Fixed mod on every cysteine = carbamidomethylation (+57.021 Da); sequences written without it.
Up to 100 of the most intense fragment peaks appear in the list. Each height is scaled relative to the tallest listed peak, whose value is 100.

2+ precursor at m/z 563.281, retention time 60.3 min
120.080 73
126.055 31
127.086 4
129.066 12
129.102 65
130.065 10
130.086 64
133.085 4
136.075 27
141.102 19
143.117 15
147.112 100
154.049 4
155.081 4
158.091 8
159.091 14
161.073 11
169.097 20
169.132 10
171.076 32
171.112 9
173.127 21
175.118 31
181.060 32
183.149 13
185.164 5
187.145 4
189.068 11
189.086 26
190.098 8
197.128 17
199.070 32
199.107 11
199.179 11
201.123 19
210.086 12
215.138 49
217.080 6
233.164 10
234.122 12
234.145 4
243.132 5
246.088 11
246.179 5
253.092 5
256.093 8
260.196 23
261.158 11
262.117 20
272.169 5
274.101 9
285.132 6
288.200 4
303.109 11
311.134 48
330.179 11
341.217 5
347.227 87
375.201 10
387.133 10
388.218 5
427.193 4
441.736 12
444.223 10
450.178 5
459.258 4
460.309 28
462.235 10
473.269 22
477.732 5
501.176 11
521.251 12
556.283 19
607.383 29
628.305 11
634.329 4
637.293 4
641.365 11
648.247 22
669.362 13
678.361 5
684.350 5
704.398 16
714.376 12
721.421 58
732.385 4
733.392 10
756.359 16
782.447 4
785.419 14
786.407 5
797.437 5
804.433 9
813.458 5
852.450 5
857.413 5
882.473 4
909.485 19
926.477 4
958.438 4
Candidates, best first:
* ESGMNFISIK | very strong, 99%
Modified residues: none
Monoisotopic mass: 1124.5536 Da
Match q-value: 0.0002
From protein: Peroxisomal ATPase PEX1 (Pex1, Q5BL07)
Protein positions: 898-907
Taxon: Mus musculus
Marked peaks: F immonium (120.080); y1-H2O (129.102); y1-NH3 (130.086); y1 (147.112); a2 (189.086); b2-H2O (199.070); b2 (217.080); b3-H2O (256.093); y2 (260.196); b3 (274.101); internal-GMN (303.109); y3 (347.227); internal-NFI (375.201); b4-H2O (387.133); internal-GMNF (450.178); y4 (460.309); internal-NFIS (462.235); b5-H2O (501.176); y5 (607.383); b6-H2O (648.247); y6-NH3 (704.398); y6 (721.421); y7 (852.450); y8 (909.485)

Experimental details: In terms of species, the sample is from Mus musculus. Sample conditions: material: male germ cells; fraction: fraction 3. Proteolysis: trypsin. The instrument in this experiment was Q Exactive HF; ions were fragmented by HCD.